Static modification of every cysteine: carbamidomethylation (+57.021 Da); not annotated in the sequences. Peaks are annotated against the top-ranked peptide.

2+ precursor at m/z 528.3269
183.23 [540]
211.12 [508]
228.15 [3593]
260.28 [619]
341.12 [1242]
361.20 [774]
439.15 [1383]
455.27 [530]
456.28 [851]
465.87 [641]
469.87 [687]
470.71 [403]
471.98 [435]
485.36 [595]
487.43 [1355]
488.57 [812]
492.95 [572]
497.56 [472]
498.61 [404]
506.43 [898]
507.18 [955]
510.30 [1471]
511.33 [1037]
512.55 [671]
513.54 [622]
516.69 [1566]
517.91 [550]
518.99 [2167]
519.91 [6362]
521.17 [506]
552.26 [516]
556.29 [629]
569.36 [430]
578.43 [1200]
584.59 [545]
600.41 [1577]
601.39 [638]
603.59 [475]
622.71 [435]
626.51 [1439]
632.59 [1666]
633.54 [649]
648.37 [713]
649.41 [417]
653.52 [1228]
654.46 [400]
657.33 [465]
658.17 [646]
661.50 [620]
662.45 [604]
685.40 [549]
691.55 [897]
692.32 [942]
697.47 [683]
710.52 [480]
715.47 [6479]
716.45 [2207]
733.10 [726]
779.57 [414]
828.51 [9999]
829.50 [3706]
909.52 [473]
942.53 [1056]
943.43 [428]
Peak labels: y2 = 260.28, y4 = 487.43, y5 = 600.41, y6 = 715.47, y7 = 828.51, y8 = 942.53, b2 = 228.15, b3 = 341.12, b4 = 456.28, b5 = 569.36, b8 = 909.52, y6-H2O = 697.47, b2-NH3 = 211.12, b4-NH3 = 439.15, b5-NH3 = 552.26, y5 13C = 601.39, y6 13C = 716.45, y7 13C = 829.50, y8 13C = 943.43
Candidates:
#1 LNIDLNLLK, 99%
Molecular formula: C48H86N12O14
Theoretical neutral mass: 1054.6386 Da
Precursor mass error: +0.6 ppm
Bonds covered: 7 of 8
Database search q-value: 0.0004
Source protein: Peptidase A1 domain-containing protein (KP509_15G041400, A0A8T2T2S6)
Location: 285-293
Taxon: Ceratopteris richardii
Neutral mass: 1054.639 Da

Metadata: Source species: Ceratopteris richardii. Experimental condition: run type: fraction series; material: frond extract; extract: native extract, size exclusion chromatography. For digestion, trypsin was used. Tandem mass spectra were obtained on Orbitrap Fusion. Fragment m/z values are accurate only to about 0.5.